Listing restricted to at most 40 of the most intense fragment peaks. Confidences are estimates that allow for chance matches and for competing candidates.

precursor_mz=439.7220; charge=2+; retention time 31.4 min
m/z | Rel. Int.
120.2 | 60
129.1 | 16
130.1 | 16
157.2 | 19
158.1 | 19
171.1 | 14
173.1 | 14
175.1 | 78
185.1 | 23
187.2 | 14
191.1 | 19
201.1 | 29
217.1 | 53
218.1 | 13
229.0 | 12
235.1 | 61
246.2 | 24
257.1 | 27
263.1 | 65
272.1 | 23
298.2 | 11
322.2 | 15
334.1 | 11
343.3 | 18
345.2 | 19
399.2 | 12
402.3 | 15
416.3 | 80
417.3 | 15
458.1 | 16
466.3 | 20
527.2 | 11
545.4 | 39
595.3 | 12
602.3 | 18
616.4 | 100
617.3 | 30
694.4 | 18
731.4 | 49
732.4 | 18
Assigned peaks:
mz,ion
157.2,y1-H2O
158.1,y1-NH3
175.1,y1
235.1,a2
263.1,b2
334.1,b3
345.2,y3
399.2,y4-NH3
416.3,y4
417.3,y4+i
545.4,y5
616.4,y6
617.3,y6+i
731.4,y7
732.4,y7+i
Candidates:
#1 FDAEAAVR - 0.99
PTMs: none; Calculated mass: 877.4294 Da; Error: +0.1 ppm; Explained intensity: 55%; Bond coverage: 6 of 7; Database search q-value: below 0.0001; Measured neutral mass: 877.429 Da; Residues the ladder does not order: A6-V7

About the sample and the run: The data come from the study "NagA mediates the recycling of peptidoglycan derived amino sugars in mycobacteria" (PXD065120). This one is from Mycolicibacterium smegmatis. For digestion, trypsin was used. Run on Orbitrap Fusion. Fragment tolerance: 0.5 m/z.